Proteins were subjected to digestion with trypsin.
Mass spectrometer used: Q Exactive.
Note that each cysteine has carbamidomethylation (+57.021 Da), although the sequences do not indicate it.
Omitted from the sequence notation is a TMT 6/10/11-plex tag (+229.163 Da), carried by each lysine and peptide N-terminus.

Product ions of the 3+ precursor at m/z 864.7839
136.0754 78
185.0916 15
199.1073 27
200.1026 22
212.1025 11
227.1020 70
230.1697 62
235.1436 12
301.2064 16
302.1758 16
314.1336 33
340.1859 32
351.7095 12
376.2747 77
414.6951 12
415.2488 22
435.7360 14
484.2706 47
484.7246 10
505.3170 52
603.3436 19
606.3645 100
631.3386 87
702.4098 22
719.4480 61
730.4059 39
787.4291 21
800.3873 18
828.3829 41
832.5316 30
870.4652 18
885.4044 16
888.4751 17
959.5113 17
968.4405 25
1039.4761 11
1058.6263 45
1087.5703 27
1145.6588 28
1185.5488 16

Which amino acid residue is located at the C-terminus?
Lysine (K)

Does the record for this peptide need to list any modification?
Yes. Present: phosphorylation on S3.

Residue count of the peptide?
Residues: 19.

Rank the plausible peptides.
ANS(ph)FVGTAQYVSPELLTEK (0.99)

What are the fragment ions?
136.0754 imm(Y); 185.0916 internal-SP; 199.1073 internal-PE-CO; 200.1026 internal-AQ; 227.1020 internal-PE; 230.1697 intact tag; 301.2064 b(1); 314.1336 internal-SPE; 340.1859 internal-PEL; 376.2747 y(1); 415.2488 b(2); 484.2706 b(3)-H3PO4; 505.3170 y(2); 606.3645 y(3); 631.3386 b(4)-H3PO4; 719.4480 y(4); 730.4059 b(5)-H3PO4; 787.4291 b(6)-H3PO4; 800.3873 a(5); 828.3829 b(5); 832.5316 y(5); 885.4044 b(6); 888.4751 b(7)-H3PO4; 959.5113 b(8)-H3PO4; 968.4405 b(7)-H2O; 1039.4761 b(8)-H2O; 1058.6263 y(7); 1087.5703 b(9)-H3PO4; 1145.6588 y(8); 1185.5488 b(9)

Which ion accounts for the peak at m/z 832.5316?
m/z 832.5316, ion y(5), the last 5 residues (LLTEK), charge 1+.